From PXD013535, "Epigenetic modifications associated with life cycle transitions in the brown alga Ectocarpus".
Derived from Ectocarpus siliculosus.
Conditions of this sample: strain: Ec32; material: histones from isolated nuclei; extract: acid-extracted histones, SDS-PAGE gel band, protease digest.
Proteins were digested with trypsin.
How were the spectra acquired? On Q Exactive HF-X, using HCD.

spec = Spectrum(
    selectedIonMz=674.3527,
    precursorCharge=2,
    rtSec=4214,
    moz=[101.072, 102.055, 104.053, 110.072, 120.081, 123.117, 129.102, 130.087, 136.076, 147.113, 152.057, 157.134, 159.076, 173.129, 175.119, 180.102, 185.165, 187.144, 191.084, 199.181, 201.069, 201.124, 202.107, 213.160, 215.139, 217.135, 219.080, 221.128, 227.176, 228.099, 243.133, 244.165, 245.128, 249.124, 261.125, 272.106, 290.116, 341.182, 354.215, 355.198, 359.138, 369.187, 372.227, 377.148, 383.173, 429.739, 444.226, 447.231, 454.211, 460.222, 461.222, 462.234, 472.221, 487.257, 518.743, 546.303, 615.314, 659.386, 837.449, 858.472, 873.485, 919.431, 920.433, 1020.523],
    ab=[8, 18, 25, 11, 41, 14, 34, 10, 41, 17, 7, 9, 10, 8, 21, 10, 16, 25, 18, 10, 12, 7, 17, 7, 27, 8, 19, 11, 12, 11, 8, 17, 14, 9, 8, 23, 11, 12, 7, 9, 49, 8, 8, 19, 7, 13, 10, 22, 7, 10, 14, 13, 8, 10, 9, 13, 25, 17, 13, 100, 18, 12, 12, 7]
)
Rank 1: MSASIPFLEQPK, 0.99
Calculated mass: 1346.6904 Da; Protein match: Light harvesting complex protein (LHCP4, D8LCR7); Protein's organism: Ectocarpus siliculosus
Fragment assignments: 101.072 = imm. Q; 102.055 = imm. E; 104.053 = imm. M; 120.081 = imm. F; 129.102 = y1-H2O; 130.087 = y1-NH3; 147.113 = y1; 191.084 = a2; 201.069 = b2-H2O; 219.080 = b2; 244.165 = y2; 272.106 = b3-H2O; 290.116 = b3; 354.215 = y3-H2O; 355.198 = y3-NH3; 359.138 = b4-H2O; 372.227 = y3; 377.148 = b4; 429.739 = y7 2+; 472.221 = b5-H2O; 487.257 = int PFLE; 615.314 = int PFLEQ; 858.472 = y7